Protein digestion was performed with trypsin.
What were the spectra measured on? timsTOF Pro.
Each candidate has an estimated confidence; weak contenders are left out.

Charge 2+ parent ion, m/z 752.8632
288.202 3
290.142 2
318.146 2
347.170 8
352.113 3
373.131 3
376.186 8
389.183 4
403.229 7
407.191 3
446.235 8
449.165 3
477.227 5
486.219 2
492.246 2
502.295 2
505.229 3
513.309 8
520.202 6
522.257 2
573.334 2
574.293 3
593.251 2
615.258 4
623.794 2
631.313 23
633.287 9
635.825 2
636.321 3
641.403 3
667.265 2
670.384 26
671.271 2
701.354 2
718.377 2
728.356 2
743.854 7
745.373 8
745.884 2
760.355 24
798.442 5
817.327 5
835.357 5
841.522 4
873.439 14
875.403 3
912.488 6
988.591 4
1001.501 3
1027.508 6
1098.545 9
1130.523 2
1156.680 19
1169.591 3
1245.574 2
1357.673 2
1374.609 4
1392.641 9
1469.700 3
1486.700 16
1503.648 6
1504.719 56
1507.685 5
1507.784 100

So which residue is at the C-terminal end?
R, arginine.

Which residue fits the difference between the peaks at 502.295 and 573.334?
The separation is 71.039, consistent with alanine (A) at residue mass 71.037.

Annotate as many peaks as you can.
288.202  y2+ +IR
403.229  y3+ +D
502.295  y4+ +V
573.334  y5+ +A
670.384  y6+ +P
798.442  y7+ +Q
912.488  y8+ +N
1027.508  y9+ +D
1098.545  y10+ +A
1169.591  y11+ +A
635.825  y12++ +T
1357.673  y13+ +S
407.191  b4+
593.251  b6+ +AD
835.357  b8+ +NQ
318.146  b3-H2O+
389.183  b4-H2O+
743.854  precursor-H2O++
636.321  y12++ M+1

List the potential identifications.
FSTAADNQPAVDIR - probable

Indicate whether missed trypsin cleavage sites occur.
Zero.

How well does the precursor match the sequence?
m/z (calc) = 752.8732; error = -13.2 ppm.

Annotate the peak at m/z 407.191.
Peak at m/z 407.191, assigned b4+: the first 4 residues (FSTA), charge 1+.

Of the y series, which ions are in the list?
y2, y3, y4, y5, y6, y7, y8, y9, y10, y11, y12 and y13.